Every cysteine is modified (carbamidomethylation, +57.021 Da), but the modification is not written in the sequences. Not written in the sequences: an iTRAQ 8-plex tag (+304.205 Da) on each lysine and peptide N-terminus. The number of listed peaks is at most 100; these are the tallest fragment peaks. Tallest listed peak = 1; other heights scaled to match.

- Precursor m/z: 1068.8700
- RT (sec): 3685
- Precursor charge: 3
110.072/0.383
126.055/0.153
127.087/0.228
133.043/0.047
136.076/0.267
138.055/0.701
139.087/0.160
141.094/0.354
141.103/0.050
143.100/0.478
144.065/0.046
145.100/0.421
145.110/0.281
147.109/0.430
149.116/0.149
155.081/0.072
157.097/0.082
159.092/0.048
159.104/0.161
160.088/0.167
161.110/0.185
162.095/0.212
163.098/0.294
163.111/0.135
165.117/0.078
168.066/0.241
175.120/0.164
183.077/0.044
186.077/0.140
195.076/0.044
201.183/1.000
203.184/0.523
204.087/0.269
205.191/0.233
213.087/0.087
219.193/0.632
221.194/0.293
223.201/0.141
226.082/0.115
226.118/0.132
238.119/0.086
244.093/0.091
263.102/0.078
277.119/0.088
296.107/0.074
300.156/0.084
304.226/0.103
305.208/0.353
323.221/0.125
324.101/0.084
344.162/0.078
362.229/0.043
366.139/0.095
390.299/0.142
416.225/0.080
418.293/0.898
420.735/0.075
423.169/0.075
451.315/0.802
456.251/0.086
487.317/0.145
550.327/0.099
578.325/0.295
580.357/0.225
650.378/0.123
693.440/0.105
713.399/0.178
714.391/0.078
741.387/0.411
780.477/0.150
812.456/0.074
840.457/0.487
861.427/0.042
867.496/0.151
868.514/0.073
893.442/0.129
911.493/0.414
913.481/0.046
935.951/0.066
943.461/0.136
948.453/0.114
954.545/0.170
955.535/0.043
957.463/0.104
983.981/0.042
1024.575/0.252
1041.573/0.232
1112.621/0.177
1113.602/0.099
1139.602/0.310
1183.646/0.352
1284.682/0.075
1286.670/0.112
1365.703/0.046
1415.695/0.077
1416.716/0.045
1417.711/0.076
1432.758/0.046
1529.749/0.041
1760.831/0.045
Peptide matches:
1. LCYVALDFEQEMAM(ox)AASSSSLEK: 45%
2. LCYVALDFEQEM(ox)AMAASSSSLEK: 45%
The site of the modification is ambiguous.
Source protein: POTE ankyrin domain family member I (POTEI, P0CG38)
Precursor neutral mass: 3203.588 Da
Annotation, assuming the first: 451.315: y1 | 580.357: y2 | 693.440: y3 | 780.477: y4 | 867.496: y5 | 954.545: y6 | 1041.573: y7 | 1112.621: y8 | 1183.646: y9 | 418.293: b1 | 578.325: b2 | 741.387: b3 | 840.457: b4 | 911.493: b5 | 1024.575: b6 | 1139.602: b7 | 1286.670: b8 | 1415.695: b9 | 390.299: a1 | 550.327: a2 | 713.399: a3 | 812.456: a4 | 300.156: int. ALD | 423.169: int. CYV | 133.043: imm. C(cam) | 136.076: imm. Y

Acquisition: Sample organism: Homo sapiens. Recorded for this sample: material: uterosacral ligament connective tissue. Proteins were cut into peptides with trypsin. The spectra were recorded on Q Exactive.